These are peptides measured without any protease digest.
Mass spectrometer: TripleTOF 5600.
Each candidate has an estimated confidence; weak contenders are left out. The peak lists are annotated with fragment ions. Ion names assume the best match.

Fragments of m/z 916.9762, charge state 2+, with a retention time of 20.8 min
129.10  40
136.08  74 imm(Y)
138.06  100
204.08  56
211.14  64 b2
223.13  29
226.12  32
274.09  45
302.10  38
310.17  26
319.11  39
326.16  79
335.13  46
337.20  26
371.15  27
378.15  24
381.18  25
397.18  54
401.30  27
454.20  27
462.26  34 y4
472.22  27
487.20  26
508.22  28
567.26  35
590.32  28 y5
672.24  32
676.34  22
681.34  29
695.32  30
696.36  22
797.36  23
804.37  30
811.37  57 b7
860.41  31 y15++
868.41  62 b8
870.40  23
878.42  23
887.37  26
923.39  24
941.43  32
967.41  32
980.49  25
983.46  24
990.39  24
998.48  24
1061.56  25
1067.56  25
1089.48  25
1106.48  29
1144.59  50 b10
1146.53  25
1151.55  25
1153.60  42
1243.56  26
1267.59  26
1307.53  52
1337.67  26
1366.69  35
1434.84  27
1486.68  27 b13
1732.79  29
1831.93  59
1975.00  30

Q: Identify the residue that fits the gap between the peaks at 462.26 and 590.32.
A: The gap is 128.06, which matches glutamine (Q), residue mass 128.06.

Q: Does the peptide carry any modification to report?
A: No modifications to list.

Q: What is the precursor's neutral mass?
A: Take the m/z, subtract 1.00728, multiply what remains by 2, and you get 1831.938 Da.

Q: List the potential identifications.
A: IPLDENEGIYVQDVKT
Posterior probability: 99%
Not ruled out: none